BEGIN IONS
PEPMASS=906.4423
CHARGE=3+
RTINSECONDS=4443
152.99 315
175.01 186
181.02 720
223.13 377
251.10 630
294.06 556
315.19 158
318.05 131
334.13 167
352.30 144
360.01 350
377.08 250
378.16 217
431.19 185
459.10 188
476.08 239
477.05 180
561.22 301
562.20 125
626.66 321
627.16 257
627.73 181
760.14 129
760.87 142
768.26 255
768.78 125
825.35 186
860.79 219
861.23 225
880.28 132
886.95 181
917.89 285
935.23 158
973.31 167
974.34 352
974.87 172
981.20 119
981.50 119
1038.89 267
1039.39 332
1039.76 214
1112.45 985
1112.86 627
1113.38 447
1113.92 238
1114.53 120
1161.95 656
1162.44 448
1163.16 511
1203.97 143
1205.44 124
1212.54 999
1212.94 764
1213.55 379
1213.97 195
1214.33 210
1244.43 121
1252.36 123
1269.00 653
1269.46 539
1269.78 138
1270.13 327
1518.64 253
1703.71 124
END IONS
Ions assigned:
mz,ion
175.01,y1 +R
561.22,y4 +LLC(+57.02)
981.50,y7 +QYE
1252.36,y9 +RD
626.66,y9²⁺
768.26,y12²⁺ +PAD
825.35,y13²⁺ +N
861.23,y14²⁺ +A
917.89,y15²⁺ +L
974.34,y16²⁺ +N
1039.39,y17²⁺ +E
1112.45,y18²⁺ +F
1161.95,y19²⁺ +V
1212.54,y20²⁺ +T
1269.00,y21²⁺ +L
181.02,b1 +(+43.01)-H
294.06,b2 +L
318.05,y2-NH3
431.19,y3-NH3
1518.64,y12-NH3
1703.71,y14-NH3
377.08,b3-H2O
476.08,b4-H2O
152.99,a1
562.20,y4+i
ID: (+43.01)-HLTVFENLANPADRDQYELLC(+57.02)R
Chance of being right: 0.75
Neutral mass: 2716.305 Da

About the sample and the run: enzyme=trypsin. Note that fragmentation was by HCD. Fragment tolerance: 0.5 m/z.